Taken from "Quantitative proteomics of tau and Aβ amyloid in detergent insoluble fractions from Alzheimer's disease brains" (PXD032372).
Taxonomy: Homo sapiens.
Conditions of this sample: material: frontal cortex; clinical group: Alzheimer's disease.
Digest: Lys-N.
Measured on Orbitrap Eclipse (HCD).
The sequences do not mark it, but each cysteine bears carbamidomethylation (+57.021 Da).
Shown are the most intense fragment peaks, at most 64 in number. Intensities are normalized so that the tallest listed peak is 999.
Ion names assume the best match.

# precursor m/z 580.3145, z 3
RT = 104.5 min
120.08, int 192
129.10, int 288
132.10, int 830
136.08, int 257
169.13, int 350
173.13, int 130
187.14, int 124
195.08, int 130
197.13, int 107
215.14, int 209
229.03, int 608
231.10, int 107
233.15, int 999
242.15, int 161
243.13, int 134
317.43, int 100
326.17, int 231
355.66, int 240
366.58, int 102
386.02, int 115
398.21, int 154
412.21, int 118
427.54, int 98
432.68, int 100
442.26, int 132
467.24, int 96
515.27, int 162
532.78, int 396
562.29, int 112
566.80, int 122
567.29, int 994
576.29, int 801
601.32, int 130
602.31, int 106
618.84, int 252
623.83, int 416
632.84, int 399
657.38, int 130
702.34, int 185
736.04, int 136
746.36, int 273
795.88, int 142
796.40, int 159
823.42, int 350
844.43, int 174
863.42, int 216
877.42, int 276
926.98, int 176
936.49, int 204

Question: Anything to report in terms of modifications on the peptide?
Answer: No, none to report.

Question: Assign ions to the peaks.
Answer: 132.10 y1 +L, 233.15 y2 +T, 355.66 b6^2, 823.42 b7 +I, 412.21 b7^2, 936.49 b8 +L, 532.78 b9^2 +Q, 576.29 b10^2 +S, 632.84 b11^2 +L, 215.14 y2-H2O, 657.38 y6-H2O, 567.29 b10-H2O^2, 623.83 b11-H2O^2, 242.15 LQ internal, 243.13 LE internal, 442.26 SILQ internal

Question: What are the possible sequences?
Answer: KNEHNSILQSLLETL
ID confidence: near certain, 99%

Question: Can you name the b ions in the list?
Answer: b6, b7, b8, b9, b10 and b11.